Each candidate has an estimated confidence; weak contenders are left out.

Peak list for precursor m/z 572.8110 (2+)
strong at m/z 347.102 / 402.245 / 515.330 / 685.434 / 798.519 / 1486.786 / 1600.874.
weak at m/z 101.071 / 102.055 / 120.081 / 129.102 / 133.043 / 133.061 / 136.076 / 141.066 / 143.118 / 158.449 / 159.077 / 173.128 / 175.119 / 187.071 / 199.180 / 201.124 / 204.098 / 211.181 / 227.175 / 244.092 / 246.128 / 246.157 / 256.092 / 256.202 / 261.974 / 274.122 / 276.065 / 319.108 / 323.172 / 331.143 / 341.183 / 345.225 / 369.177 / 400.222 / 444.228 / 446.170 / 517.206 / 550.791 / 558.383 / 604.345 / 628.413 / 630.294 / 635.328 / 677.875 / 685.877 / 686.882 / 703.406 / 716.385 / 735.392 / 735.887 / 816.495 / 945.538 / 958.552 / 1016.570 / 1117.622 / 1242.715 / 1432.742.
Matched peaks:
175.119,y1
246.157,y2
345.225,y3
402.245,y4
515.330,y5
628.413,y6
685.434,y7
798.519,y8
958.552,y9
187.071,b2
347.102,b3
517.206,b5
630.294,b6
159.077,a2
319.108,a3
199.180,internal-II-CO
227.175,internal-II
246.128,internal-C(+57.02)L-CO
274.122,internal-C(+57.02)L
276.065,internal-DC(+57.02)
331.143,internal-C(+57.02)LG
444.228,internal-C(+57.02)LGI
446.170,internal-DC(+57.02)LG
133.043,immonium C(cam)
Shortlist:
* ADC(+57.02)LGIIGVAR (99%)
Modified residues: carbamidomethylation on C3; Elemental formula: C48H85N15O15S; Theoretical neutral mass: 1143.6070 Da; Mass error: +0.4 ppm; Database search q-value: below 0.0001; From protein: Phenylalanine--tRNA ligase beta subunit (pheT, Q8XE32); Position in protein: 167-177

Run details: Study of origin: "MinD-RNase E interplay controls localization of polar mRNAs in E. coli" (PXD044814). The biological material was derived from Escherichia coli. The study asks which proteins localize E. coli mRNAs to the cell poles. Polar transcripts tagged with MS2 binding sites, or an untagged binding-site control, were expressed in a minicell-producing strain. Proteins bound to MS2-GFP were pulled down from purified minicells with anti-GFP and identified by LC-MS/MS. Sample details: strain: chi1488 (minicell-producing); material: minicells (cell poles); extract: anti-GFP pull-down of MS2-GFP-bound RNA, on-bead tryptic digest. Protease used: trypsin. Instrument = Q Exactive Plus. Fragments with a clear isotope pattern were recalculated as singly charged ions.